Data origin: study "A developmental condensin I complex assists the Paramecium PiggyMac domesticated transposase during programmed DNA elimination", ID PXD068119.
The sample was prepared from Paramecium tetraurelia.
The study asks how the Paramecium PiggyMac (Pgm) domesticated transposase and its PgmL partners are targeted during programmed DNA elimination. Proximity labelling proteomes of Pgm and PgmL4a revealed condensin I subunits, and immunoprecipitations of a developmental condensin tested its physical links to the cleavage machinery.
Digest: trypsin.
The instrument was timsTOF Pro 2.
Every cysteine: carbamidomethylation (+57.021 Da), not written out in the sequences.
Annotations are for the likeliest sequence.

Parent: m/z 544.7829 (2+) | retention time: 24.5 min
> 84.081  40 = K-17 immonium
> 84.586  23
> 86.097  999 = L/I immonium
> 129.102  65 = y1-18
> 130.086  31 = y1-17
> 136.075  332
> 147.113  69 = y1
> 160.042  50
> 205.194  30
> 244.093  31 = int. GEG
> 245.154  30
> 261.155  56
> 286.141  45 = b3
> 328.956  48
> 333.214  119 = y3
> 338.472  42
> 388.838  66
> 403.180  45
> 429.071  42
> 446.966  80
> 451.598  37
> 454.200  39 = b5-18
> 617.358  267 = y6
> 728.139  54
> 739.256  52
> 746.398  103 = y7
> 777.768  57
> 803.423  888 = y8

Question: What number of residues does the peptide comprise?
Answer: Residues: 11.

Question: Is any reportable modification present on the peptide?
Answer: No, none to report.

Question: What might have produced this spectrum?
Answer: GDIGEGQVSVK
Match confidence: 99%